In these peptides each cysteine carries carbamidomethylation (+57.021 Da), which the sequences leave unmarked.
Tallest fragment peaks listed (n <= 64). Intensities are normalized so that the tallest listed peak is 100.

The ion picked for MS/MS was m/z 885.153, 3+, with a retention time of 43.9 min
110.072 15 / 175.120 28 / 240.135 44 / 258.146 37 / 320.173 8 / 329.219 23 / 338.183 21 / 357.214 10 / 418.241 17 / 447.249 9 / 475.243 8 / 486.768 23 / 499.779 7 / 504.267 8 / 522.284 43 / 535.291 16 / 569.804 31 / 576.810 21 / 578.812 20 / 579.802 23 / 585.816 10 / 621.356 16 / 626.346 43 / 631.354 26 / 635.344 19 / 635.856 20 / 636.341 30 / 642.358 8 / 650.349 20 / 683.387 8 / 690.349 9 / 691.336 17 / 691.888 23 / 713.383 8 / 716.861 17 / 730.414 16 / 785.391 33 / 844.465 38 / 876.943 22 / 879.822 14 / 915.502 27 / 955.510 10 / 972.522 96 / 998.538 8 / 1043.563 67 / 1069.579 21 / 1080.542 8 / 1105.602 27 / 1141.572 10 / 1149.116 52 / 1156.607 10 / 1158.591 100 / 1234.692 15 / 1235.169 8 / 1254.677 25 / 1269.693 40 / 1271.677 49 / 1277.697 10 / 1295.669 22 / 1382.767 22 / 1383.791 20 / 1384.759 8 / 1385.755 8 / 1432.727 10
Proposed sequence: VSAVSGNQRVASLLIDAGANVNVKDR (prob. 99%)
Share of listed intensity explained: 74%; Source protein: Fibronectin type 3 and ankyrin repeat domains protein 1 (FANK1, Q8TC84); Location: 251-276; Organism: Homo sapiens; Observed mass: 2652.437 Da; Order taken from the database: S2-A3, G6-V10, N22-V23, K24-D25
Annotated peaks:
ion	m/z
y(1)+	175.120
b(3)-H2O+	240.135
b(3)+	258.146
a(4)+	329.219
b(4)+	357.214
y(3)+	418.241
y(9)++	486.768
b(10)++	499.779
y(10)++	522.284
b(11)++	535.291
b(12)-H2O++	569.804
b(12)++	578.812
y(11)++	579.802
b(13)-H2O++	626.346
y(5)+	631.354
b(13)++	635.344
y(12)++	636.341
b(14)-NH3++	683.387
b(14)++	691.888
y(6)+	730.414
y(7)+	844.465
y(8)+	915.502
y(9)-NH3+	955.510
y(9)+	972.522
b(10)+	998.538
y(10)+	1043.563
b(11)+	1069.579
y(21)++	1105.602
y(11)-NH3+	1141.572
y(22)++	1149.116
b(12)+	1156.607
y(11)+	1158.591
b(13)+	1269.693
y(12)+	1271.677
y(25)++	1277.697
b(14)+	1382.767
y(13)+	1384.759
y(13)+ isotope	1385.755
Another precursor seems to contribute: VTHHSIELYWDLEK (2+, m/z 885.45): b(3)+ 338.183, b(4)+ 475.243, y(4)+ 504.267, y(5)+ 690.349, b(9)+ 1080.542

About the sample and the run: Sample source (organism): Homo sapiens. Digested with trypsin. MS/MS fragmentation: HCD.